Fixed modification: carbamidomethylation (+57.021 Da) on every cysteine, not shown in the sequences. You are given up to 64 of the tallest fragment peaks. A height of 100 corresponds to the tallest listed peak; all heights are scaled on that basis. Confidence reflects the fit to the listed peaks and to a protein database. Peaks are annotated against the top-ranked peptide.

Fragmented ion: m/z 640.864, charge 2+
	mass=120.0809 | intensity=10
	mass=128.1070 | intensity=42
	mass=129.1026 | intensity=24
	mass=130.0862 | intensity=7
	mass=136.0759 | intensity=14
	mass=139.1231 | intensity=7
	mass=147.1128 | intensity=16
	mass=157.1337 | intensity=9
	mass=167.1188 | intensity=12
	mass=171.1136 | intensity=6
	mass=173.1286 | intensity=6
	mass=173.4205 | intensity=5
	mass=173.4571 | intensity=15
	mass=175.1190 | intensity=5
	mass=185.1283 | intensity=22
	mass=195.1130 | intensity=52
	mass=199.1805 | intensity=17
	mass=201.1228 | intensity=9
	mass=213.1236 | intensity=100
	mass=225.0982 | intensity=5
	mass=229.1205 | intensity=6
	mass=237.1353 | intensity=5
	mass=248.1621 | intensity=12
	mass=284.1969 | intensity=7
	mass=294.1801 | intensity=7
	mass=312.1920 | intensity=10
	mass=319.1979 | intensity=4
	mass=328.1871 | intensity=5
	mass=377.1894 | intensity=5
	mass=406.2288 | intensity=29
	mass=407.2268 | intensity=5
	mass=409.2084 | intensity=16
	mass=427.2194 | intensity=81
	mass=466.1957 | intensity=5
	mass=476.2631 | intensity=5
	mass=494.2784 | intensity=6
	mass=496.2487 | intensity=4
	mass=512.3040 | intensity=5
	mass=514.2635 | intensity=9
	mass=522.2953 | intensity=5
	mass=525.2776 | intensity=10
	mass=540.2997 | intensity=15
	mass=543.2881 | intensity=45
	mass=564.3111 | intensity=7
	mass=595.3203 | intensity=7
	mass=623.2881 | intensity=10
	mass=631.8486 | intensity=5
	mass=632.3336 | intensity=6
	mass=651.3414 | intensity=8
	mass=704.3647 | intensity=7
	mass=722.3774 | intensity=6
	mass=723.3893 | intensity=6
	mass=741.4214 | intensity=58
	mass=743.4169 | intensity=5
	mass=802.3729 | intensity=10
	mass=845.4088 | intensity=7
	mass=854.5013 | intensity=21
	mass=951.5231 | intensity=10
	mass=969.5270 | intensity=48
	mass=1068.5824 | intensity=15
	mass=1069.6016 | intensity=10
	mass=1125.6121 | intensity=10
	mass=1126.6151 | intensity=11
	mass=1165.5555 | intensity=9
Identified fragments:
mz,ion
147.1128,y1 +K
248.1621,y2 +T
319.1979,y3 +A
406.2288,y4 +S
543.2881,y5 +H
741.4214,y7 +VV
854.5013,y8 +I
969.5270,y9 +D
1125.6121,y11 +GV
213.1236,b2 +(+42.01)-LG
312.1920,b3 +V
427.2194,b4 +D
540.2997,b5 +I
129.1026,y1-H2O
130.0862,y1-NH3
525.2776,y5-H2O
951.5231,y9-H2O
476.2631,y9-H2O++
195.1130,b2-H2O
294.1801,b3-H2O
409.2084,b4-H2O
522.2953,b5-H2O
128.1070,a1
185.1283,a2
284.1969,a3
512.3040,a5
631.8486,precursor-H2O++
201.1228,internal DI-CO
225.0982,internal HS
229.1205,internal DI
237.1353,internal VH
328.1871,internal VDI
1126.6151,y11 isotope
Candidates:
1. (+42.01)-LGVDIVVHSATK - likely
Precursor neutral mass: 1279.713 Da

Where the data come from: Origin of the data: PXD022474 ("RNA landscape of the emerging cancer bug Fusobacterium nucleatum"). The sample was obtained from Fusobacterium nucleatum subsp. nucleatum ATCC 23726. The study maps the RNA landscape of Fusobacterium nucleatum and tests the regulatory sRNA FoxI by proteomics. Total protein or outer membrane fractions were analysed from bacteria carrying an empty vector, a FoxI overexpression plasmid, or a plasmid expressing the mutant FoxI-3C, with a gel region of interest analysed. Sample details: strain: ATCC 23726. For digestion, trypsin was used. The fragmentation method was HCD, and the measurements were made on Orbitrap Fusion.